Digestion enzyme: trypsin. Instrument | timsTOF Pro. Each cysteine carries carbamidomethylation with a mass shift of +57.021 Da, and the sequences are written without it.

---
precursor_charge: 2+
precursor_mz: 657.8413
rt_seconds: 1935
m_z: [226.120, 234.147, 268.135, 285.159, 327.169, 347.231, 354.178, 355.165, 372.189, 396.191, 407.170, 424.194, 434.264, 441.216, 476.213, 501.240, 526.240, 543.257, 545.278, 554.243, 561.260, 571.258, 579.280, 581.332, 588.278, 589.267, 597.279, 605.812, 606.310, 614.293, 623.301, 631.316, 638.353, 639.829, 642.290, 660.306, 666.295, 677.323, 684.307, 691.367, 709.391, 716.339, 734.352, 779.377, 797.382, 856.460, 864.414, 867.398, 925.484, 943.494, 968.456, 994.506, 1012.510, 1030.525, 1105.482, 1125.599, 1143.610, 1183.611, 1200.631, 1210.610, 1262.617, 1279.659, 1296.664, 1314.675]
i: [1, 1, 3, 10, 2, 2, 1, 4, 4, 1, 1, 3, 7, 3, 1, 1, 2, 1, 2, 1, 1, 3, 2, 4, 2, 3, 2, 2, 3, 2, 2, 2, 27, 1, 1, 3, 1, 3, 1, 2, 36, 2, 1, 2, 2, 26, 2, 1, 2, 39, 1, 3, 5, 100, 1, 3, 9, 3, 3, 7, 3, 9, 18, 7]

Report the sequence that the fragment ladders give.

Precursor record: m/z 657.8413 | charge 2+ | neutral mass 1313.668 Da.

For the y series, read from the C-terminus and start from water plus a proton (19.018):
y2 234.147: +215.129 = tentatively K + S, order unknown
y3 347.231: +113.084 = L/I
y4 434.264: +87.033 = S
y5 581.332: +147.068 = F
y6 638.353: +57.021 = G
y7 709.391: +71.038 = A
y8 856.460: +147.069 = F
y9 943.494: +87.034 = S
y10 1030.525: +87.031 = S
y11 1143.610: +113.085 = L/I
y12 1200.631: +57.021 = G
Going from the last y ion to the whole peptide (MH+): 114.04 = N

b series, read from the N-terminus, beginning at a proton (1.007):
b 285.159: +284.152 = tentatively Q + R, order unknown
b 372.189: +87.030 = S
b 677.323: +305.134 = an open gap
b 734.352: +57.029 = G
b 968.456: +234.104 = tentatively A + Y, or F + S, or H + P, order unknown
Last b ion to whole peptide (MH+, less water): 328.21 = an open gap

Reading, N- to C-terminus: NGLSSFAGFSL<215.129> (unresolved stretches are given as masses). Mass does not tell L from I, so L stands for either.

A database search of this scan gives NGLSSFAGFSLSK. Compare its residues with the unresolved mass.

- SK: calculated 215.127, observed 215.129
The peptide's calculated mass is 1313.662 Da.

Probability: 99%
Assigned peaks:
y2 234.147
b3 285.159
y3 347.231
b4-H2O 354.178
b4-NH3 355.165
b4 372.189
y4 434.264
b5-H2O 441.216
y5 581.332
b6-H2O 588.278
b6-NH3 589.267
y6 638.353
b7-NH3 660.306
b7 677.323
y7 709.391
b8-H2O 716.339
b8 734.352
y8 856.460
y9-H2O 925.484
y9 943.494
b10 968.456
y10-H2O 1012.510
y10 1030.525
y11-H2O 1125.599
y11 1143.610
y12-NH3 1183.611
y12 1200.631
prec 1314.675